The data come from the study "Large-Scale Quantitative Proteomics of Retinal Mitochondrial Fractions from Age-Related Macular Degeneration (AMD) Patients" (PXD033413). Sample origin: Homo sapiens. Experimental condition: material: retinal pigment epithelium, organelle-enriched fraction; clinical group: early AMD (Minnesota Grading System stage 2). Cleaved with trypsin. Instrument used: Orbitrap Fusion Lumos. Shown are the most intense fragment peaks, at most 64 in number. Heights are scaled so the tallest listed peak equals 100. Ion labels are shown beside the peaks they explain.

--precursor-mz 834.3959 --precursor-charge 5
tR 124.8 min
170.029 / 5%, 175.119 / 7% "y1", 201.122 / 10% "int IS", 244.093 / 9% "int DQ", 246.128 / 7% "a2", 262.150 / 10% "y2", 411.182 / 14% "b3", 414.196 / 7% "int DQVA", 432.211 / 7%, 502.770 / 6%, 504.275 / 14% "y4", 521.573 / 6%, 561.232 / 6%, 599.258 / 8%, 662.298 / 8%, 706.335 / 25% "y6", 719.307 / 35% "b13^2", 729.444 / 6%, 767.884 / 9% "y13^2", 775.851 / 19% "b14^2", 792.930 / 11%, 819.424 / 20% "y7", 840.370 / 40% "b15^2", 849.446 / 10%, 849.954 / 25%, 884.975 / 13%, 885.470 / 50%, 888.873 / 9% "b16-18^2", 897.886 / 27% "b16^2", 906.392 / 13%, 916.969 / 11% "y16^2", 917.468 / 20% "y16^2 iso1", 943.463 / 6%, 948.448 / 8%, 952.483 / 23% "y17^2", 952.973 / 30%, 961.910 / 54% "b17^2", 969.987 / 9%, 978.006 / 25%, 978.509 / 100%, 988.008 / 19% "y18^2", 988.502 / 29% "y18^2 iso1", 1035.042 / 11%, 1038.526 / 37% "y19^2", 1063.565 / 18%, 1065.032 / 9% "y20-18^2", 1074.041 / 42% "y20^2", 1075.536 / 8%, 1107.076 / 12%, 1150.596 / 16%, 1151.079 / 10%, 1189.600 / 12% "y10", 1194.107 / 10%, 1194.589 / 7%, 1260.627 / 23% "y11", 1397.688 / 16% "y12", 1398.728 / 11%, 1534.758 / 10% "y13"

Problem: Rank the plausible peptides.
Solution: C(+57.02)IHSGTDETHLADLEDQVATAAAQVHHAELQISDIESR, almost certain, 99%